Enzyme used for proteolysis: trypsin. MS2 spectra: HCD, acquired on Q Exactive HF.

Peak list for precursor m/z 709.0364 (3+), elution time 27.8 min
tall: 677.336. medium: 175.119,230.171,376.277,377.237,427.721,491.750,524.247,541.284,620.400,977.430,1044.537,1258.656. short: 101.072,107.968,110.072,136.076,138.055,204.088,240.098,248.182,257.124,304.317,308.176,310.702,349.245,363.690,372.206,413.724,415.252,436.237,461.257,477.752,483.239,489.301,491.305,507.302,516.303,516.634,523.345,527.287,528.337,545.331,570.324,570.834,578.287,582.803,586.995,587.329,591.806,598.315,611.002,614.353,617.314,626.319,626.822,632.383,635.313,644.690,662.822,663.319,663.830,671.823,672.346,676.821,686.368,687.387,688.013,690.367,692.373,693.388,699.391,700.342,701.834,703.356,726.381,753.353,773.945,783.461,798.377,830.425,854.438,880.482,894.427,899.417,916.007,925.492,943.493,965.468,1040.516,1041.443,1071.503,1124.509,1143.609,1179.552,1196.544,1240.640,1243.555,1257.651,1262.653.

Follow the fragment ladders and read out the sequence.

At charge 3+, a precursor m/z of 709.0364 gives a neutral mass of 2124.087 Da.

y series read C-terminus first; origin at water plus a proton (19.018):
y1 376.277: +357.259 = K(+229.16)
y2 523.345: +147.068 = F
y3 620.400: +97.055 = P
y4 783.461: +163.061 = Y
y5 943.493: +160.032 = C(+57.02)
y6 1044.537: +101.044 = T
y7 1143.609: +99.072 = V
From the final y ion to the full peptide (MH+): 981.49 = unidentified residues

In the b series, reading runs from the N-terminus and begins at a proton (1.007):
b? 461.257: +460.250 = a gap that could be A + C(+57.02), after taking off the terminal +229.16
b? 598.315: +137.058 = H
b? 726.381: +128.066 = Q
b? 854.438: +128.057 = Q

The complement of y 1143.609 lies 128.05 from b 854.438: Q

Result: [gap 460.250]HQQQVTC(cam)YPFK(tmt), incomplete where a mass is shown.

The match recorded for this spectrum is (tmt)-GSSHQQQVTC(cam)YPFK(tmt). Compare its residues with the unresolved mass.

460.250: (tmt)-GSS, 460.248 by calculation
Calculated mass 2124.083 Da; observed 2124.087 Da.

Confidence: secure
Assignments:
ion	m/z
immonium Q	101.072
immonium H	110.072
immonium Y	136.076
whole tag	230.171
y3(2+)	310.702
b5(2+)	363.690
y1	376.277
b6(2+)	427.721
b3	461.257
b7-NH3(2+)	483.239
b7(2+)	491.750
y2	523.345
b8(2+)	541.284
a4	570.324
b9-H2O(2+)	582.803
b9(2+)	591.806
b4	598.315
y3	620.400
b10-H2O(2+)	662.822
b10-H2O(2+) isotope	663.319
b10(2+)	671.823
precursor-NH3(3+)	703.356
b5	726.381
b11(2+)	753.353
y4	783.461
b6	854.438
y5	943.493
b7-NH3	965.468
y6	1044.537
y7	1143.609
Further peaks fit a co-eluting peptide: (tmt)-FPAM(ox)SDAYDR, charge 2, m/z 709.34; its peaks: y1 175.119, y4 524.247, b3 545.331, b6 894.427, b9 1243.555